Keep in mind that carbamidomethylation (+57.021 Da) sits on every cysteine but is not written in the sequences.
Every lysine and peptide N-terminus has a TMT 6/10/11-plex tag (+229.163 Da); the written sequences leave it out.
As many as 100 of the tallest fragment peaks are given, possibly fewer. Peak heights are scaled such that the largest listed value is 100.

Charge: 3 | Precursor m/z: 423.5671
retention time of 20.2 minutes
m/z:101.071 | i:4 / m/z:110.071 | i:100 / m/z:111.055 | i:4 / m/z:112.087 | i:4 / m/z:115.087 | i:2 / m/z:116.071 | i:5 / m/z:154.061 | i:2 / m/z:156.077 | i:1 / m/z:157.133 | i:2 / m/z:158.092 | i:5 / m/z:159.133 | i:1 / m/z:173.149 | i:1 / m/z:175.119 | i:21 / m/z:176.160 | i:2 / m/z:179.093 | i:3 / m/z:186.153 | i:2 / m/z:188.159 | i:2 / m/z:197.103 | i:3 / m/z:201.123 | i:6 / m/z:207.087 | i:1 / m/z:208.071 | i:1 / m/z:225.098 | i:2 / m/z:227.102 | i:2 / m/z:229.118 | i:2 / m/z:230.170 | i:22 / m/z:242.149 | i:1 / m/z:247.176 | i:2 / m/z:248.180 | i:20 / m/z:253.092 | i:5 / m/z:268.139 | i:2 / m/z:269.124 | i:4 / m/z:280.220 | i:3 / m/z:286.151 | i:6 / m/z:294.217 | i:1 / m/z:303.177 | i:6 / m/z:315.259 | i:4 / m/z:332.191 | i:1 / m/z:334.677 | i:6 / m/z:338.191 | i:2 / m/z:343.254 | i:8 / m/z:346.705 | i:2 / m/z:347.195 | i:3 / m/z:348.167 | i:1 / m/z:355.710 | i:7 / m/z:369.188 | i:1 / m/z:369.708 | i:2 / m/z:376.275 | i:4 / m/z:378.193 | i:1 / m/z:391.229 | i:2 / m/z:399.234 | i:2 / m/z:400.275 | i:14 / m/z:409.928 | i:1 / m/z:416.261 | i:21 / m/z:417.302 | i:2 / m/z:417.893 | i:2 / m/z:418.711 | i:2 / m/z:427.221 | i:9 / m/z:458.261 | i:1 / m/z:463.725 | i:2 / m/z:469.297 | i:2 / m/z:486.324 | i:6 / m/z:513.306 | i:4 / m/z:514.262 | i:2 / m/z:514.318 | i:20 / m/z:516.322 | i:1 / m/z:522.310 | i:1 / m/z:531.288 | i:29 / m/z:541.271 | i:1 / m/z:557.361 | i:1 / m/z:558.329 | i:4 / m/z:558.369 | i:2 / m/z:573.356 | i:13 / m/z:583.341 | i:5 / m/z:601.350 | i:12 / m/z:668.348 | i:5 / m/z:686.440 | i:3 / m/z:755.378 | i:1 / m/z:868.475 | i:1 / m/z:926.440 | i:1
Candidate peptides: {"LGNSHDLQR": "near certain"}
Modified residues: only the fixed ones; Formula: C50[13C]4H90N17[15N]O17; Precursor error: -3.2 ppm; Matched intensity: 77%; Cleavages seen: 8 of 8; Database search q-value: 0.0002; Source protein: Spectrin alpha chain, non-erythrocytic 1 (SPTAN1, I3JZ89); Location: 1329-1337; Protein's organism: Oreochromis niloticus; Neutral mass: 1267.679 Da; Stretches of unproven order: none
Identified fragments: 175.119 y_1, 303.177 y_2, 416.261 y_3, 531.288 y_4, 668.348 y_5, 334.677 y_5++, 755.378 y_6, 378.193 y_6++, 926.440 y_8, 463.725 y_8++, 343.254 b_1, 400.275 b_2, 514.318 b_3, 601.350 b_4, 369.708 b_5++, 427.221 b_6++, 158.092 y_1-NH3, 286.151 y_2-NH3, 399.234 y_3-NH3, 514.262 y_4-NH3, 369.188 y_6-H2O++, 583.341 b_4-H2O, 418.711 b_6-NH3++, 315.259 a_1, 486.324 a_3, 573.356 a_4, 417.893 precursor-NH3+++, 197.103 internal SH-CO, 201.123 internal DL-CO, 207.087 internal SH-H2O, 225.098 internal SH, 229.118 internal DL, 242.149 internal LQ, 253.092 internal HD, 101.071 imm Q, 110.071 imm H, 112.087 imm R-NH3, 230.170 cleaved tag

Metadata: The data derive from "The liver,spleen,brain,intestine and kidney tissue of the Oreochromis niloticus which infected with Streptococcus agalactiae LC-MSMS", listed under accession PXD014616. In terms of species, the sample is from Oreochromis niloticus niloticus. Conditions of this sample: fraction: 10. The proteins underwent trypsin digestion. Measured on Q Exactive (HCD).